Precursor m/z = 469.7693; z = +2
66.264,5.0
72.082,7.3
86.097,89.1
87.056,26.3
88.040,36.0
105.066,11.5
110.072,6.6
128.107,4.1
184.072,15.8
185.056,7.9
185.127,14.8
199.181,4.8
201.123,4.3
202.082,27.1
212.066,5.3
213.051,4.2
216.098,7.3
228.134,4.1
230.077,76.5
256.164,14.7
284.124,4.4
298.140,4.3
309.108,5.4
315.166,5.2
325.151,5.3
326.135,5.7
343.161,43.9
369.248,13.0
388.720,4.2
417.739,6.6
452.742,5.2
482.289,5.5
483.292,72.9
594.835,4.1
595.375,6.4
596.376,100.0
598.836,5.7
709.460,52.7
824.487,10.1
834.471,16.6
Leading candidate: NDLLNIAR[Label:13C(6)15N(4)] - 99%
PTMs: a heavy SILAC label on R8
Elemental formula: C33[13C]6H69N9[15N]4O13
Matched intensity: 81%
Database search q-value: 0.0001
Protein: T-complex protein 1 subunit beta (CCT2, Q9W392)
Protein's organism: Drosophila melanogaster
Precursor neutral mass: 937.524 Da
Order not fixed by the main ion series: none
Matched peaks: 86.097 (imm(L/I)); 87.056 (a(1)); 88.040 (imm(D)); 185.127 (y(1)); 202.082 (a(2)); 212.066 (b(2)-18); 213.051 (b(2)-17); 228.134 (internal LN); 230.077 (b(2)); 256.164 (y(2)); 315.166 (a(3)); 325.151 (b(3)-18); 326.135 (b(3)-17); 343.161 (b(3)); 369.248 (y(3)); 483.292 (y(4)); 596.376 (y(5)); 709.460 (y(6)); 824.487 (y(7))

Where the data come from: Organism(s): Drosophila melanogaster. Experimental condition: strain: S2R+; material: cells; silac mix: Hakai knockdown (heavy) vs lacZ control knockdown (light), forward. The protease here was trypsin. Setup: Q Exactive Plus, HCD.